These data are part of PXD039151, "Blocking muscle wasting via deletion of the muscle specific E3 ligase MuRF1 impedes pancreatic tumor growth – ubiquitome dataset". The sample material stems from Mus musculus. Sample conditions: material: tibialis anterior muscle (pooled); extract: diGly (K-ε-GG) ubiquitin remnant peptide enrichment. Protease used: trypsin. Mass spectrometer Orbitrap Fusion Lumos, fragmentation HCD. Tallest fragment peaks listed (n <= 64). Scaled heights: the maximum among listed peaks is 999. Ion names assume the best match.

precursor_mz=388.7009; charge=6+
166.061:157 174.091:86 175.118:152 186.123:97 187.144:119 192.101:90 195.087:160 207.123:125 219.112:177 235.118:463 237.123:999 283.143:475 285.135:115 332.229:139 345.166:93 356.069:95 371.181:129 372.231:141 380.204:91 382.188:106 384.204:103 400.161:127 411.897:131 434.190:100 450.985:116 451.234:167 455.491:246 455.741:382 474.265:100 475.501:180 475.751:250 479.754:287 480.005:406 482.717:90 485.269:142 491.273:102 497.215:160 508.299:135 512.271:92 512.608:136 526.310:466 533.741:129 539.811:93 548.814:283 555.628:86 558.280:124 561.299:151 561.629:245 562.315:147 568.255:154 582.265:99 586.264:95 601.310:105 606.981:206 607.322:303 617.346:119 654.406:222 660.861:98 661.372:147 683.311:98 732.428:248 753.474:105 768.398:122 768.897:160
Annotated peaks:
* 332.23 = y3 +GKK
* 526.31 = y5 +GH
* 654.41 = y6 +K
* 753.47 = y7 +V
* 548.81 = y11++
* 617.35 = y12++ +H
* 411.90 = y12+++
* 660.86 = y13++ +S
* 512.27 = y15+++ +DV
* 561.30 = y16+++ +F
* 606.98 = y17+++ +H
* 539.81 = y11-H2O++
* 237.12 = a2
* 380.20 = int. KGHG
* 382.19 = int. FPH
* 400.16 = int. HFD
* 497.22 = int. PHFD
* 683.31 = int. PHFDVS
* 512.61 = y15+++ iso1
* 561.63 = y16+++ iso1
Ranked matches: {"TYFPHFDVSHGSAQVKGHGKK": "99%"}
Error: +0.4 ppm
Intensity explained: 35%
Bond coverage: 10 of 20
Order taken from the database: T1-P4, D7-V8, G11-Q14, G17-H18, G19-K21